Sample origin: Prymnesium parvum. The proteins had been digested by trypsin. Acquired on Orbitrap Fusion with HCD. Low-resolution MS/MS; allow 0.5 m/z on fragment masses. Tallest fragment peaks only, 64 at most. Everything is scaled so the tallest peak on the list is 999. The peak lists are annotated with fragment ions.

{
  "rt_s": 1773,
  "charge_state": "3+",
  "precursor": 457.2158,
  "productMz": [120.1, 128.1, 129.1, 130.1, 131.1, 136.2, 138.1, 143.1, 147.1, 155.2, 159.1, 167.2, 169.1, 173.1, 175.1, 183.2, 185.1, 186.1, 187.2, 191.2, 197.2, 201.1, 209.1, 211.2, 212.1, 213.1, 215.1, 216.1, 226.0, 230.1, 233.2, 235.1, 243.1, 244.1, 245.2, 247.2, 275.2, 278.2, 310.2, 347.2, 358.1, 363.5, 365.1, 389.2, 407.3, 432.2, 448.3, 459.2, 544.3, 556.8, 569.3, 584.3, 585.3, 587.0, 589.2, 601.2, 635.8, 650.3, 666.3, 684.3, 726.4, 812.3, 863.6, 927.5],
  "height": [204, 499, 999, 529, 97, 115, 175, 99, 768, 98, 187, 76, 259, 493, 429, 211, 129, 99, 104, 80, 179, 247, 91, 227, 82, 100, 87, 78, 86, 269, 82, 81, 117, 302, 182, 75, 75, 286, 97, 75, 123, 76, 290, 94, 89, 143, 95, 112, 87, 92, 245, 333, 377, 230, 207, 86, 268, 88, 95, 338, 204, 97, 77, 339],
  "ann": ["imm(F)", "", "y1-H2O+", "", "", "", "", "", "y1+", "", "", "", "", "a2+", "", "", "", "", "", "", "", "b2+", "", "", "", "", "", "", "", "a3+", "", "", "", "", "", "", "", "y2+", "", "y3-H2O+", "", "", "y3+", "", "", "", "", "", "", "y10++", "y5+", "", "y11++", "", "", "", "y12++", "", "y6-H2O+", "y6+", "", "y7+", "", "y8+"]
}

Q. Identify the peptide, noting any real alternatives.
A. {"VTGGQDKDGFSMK": "99%"}